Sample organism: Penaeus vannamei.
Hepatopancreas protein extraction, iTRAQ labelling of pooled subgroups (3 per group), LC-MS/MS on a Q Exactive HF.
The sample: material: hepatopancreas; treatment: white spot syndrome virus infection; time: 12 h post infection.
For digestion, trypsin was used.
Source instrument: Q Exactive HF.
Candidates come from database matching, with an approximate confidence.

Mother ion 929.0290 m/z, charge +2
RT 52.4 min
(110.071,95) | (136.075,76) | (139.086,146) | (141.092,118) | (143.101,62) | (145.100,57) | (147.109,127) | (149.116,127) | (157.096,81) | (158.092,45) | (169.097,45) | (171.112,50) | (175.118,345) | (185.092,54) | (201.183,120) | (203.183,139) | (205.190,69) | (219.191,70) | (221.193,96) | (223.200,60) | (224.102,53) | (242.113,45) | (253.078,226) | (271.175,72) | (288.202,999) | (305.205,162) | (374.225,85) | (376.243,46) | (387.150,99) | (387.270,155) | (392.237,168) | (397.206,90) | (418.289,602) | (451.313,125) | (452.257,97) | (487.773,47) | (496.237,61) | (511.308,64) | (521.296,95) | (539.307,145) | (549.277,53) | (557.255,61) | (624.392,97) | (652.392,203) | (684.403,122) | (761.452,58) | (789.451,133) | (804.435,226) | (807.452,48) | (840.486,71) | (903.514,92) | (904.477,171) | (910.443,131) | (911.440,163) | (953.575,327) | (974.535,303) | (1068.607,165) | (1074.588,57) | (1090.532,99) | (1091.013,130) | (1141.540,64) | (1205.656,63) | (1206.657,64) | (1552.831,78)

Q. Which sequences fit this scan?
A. [iTRAQ8plex]-SFLHN[Deamidated]LGVPALDIR (very high, 99%)

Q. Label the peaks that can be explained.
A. 110.07 (imm. H), 157.10 (internal-GV), 158.09 (y1-NH3), 169.10 (internal-PA), 171.11 (internal-LG), 175.12 (y1), 271.18 (y2-NH3), 288.20 (y2), 392.24 (b1), 397.21 (internal-PALD), 511.31 (a2), 521.30 (b2-H2O), 539.31 (b2), 624.39 (a3), 652.39 (b3), 684.40 (y6), 761.45 (a4), 789.45 (b4), 840.49 (y8), 904.48 (b5), 953.58 (y9), 1068.61 (y10), 1074.59 (b7), 1205.66 (y11), 1206.66 (y11 isotope), 1552.83 (b12-NH3)

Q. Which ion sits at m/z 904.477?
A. m/z 904.477 is labelled b5, which refers to the first 5 residues (SFLHN), charge 1+.

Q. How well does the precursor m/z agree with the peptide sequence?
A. The calculated m/z comes out at 929.0304, for an error of -1.5 ppm.

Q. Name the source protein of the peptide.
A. glutamate carboxypeptidase II (C7M84_003149, A0A423TNU3), residues 531 to 544.

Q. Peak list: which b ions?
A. b1, b2, b3, b4, b5 and b7.